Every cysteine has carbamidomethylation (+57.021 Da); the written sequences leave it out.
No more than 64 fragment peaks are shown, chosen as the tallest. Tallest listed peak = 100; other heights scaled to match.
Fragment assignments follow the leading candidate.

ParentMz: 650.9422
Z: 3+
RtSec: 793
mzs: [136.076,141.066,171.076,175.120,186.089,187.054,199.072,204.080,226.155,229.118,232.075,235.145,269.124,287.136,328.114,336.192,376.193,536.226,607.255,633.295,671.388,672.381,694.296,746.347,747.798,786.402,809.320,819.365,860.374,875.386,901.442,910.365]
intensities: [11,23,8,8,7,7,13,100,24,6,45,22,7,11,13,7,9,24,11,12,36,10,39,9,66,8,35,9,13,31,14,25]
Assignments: 175.120 = y1 +R; 376.193 = y4 +GSG; 536.226 = y5 +C; 607.255 = y6 +A; 694.296 = y7 +S; 809.320 = y8 +D; 910.365 = y9 +T; 747.798 = y14++; 860.374 = y16++ +PK; 232.075 = b2 +CA; 229.118 = b4++ +PK; 269.124 = b5-NH3++; 204.080 = a2; 226.155 = PK internal
Peptide: CAPKPPECTTDSACGSGR
Match probability: 99%
Elemental formula: C75H123N25O30S3; Monoisotopic mass: 1949.8030 Da; Cleavages seen: 9 of 17; Source protein: OmpA family protein (MXAN_5152, Q1D218); Organism: Myxococcus xanthus

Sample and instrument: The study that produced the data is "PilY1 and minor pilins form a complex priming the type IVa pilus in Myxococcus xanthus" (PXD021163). Derived from Myxococcus xanthus DK 1622. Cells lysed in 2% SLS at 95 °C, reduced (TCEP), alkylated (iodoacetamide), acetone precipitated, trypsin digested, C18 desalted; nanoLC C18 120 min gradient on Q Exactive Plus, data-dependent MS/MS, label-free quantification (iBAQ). The sample: strain: DK1622 derivative. The digesting enzyme was trypsin.